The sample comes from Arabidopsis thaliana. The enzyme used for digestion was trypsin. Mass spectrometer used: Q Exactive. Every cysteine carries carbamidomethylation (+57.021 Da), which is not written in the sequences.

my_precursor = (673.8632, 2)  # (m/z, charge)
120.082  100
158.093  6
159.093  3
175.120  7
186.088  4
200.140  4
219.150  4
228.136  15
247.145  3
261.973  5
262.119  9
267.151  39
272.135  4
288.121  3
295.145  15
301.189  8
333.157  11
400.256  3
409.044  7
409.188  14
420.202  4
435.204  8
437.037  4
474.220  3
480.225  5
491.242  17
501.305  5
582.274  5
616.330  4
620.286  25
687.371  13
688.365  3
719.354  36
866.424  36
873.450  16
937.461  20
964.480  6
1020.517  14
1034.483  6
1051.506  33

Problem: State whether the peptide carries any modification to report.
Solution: None.

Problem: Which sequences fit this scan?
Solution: GGIVFWADTVGPK
Reliability: almost certain

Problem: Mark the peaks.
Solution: {"y3": 301.189, "y4": 400.256, "y5": 501.305, "y6": 616.330, "y7": 687.371, "y8": 873.450, "y9": 1020.517, "b3": 228.136, "a3": 200.140, "ADT internal": 288.121, "imm. F": 120.082, "imm. W": 159.093}

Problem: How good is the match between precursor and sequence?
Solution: theoretical_mz=673.8588; error=+6.5 ppm.

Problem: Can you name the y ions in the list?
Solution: y3, y4, y5, y6, y7, y8 and y9.

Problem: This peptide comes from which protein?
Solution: Peroxisomal fatty acid beta-oxidation multifunctional protein AIM1 (AIM1, Q9ZPI6), residues 666 to 678; the same sequence is also encoded elsewhere (other genes: 1).

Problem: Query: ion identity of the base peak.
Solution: The m/z 120.082 peak is imm. F, meaning the immonium ion of phenylalanine.